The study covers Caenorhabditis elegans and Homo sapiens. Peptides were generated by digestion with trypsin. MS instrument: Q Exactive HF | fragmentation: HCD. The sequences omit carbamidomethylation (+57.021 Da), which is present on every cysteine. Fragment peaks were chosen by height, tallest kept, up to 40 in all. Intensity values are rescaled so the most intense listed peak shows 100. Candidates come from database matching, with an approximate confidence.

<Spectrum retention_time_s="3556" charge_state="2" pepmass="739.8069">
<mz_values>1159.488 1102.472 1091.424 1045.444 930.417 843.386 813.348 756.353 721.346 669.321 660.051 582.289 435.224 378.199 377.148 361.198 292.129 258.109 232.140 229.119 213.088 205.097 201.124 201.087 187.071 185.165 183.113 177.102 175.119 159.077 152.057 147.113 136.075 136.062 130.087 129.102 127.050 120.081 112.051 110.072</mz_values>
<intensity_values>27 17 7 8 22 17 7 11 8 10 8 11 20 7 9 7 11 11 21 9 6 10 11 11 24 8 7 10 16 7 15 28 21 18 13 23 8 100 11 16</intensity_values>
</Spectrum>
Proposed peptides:
* N(deam)GFGGDSSSSFGSGSK: probable, 95%
Molecular formula: C60H87N17O27; Precursor mass error: +2.4 ppm; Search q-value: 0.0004; Source protein: ATP-dependent RNA helicase glh-4 (glh-4, O76743); Species: Caenorhabditis elegans
Identified fragments: 120.081 F immonium, 129.102 y1-18, 130.087 y1-17, 147.113 y1, 177.102 int(GF-28), 205.097 int(GF), 292.129 a3, 377.148 b4, 378.199 y4, 435.224 y5, 582.289 y6, 669.321 y7, 756.353 y8, 843.386 y9, 930.417 y10, 1045.444 y11, 1102.472 y12, 1159.488 y13